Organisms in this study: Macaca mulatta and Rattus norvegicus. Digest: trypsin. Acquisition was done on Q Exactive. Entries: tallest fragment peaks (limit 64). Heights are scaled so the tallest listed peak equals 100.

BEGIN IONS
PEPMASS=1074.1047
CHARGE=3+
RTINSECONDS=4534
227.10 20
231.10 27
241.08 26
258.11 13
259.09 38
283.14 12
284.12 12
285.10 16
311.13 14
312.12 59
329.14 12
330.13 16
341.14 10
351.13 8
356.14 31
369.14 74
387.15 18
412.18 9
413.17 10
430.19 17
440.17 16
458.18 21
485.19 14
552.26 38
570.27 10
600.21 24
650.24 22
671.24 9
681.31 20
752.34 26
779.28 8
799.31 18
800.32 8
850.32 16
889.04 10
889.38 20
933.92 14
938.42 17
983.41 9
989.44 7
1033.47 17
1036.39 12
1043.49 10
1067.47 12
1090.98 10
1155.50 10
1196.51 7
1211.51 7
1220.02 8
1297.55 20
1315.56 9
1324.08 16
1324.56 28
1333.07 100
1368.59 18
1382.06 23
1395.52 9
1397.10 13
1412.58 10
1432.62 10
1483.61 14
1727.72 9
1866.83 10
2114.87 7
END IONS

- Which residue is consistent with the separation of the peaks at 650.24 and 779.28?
  The interval measures 129.04 and matches glutamate (E), residue mass 129.04.

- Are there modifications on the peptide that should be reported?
  Yes, report phosphorylation on S29.

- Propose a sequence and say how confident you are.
  EEAGAPEEEDAQGPTKADTEEWAEGGGHS[Phospho]R (0.99)

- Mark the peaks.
  m/z 650.24: y6
m/z 779.28: y7
m/z 850.32: y8
m/z 1036.39: y9
m/z 1395.52: y12
m/z 1382.06: y25^2+
m/z 259.09: b2
m/z 330.13: b3
m/z 387.15: b4
m/z 458.18: b5
m/z 552.26: y6-98
m/z 681.31: y7-98
m/z 752.34: y8-98
m/z 938.42: y9-98
m/z 1067.47: y10-98
m/z 1196.51: y11-98
m/z 1297.55: y12-98
m/z 1412.58: y13-98
m/z 1483.61: y14-98
m/z 1866.83: y18-98
m/z 933.92: y18-98^2+
m/z 1033.47: y20-98^2+
m/z 1090.98: y21-98^2+
m/z 1155.50: y22-98^2+
m/z 1220.02: y23-98^2+
m/z 1333.07: y25-98^2+
m/z 1368.59: y26-98^2+
m/z 1397.10: y27-98^2+
m/z 1432.62: y28-98^2+
m/z 241.08: b2-18
m/z 312.12: b3-18
m/z 369.14: b4-18
m/z 440.17: b5-18
m/z 231.10: a2
m/z 430.19: a5
m/z 227.10: int(PE)
m/z 258.11: int(EAG)
m/z 283.14: int(QGP)
m/z 329.14: int(EAGA)
m/z 356.14: int(PEE)
m/z 485.19: int(PEEE)
m/z 600.21: int(PEEED)

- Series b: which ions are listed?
  b2, b3, b4 and b5.

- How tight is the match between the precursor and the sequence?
  +0.6 ppm, based on a calculated m/z of 1074.1040.

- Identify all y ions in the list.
  y6, y7, y8, y9, y12 and y25.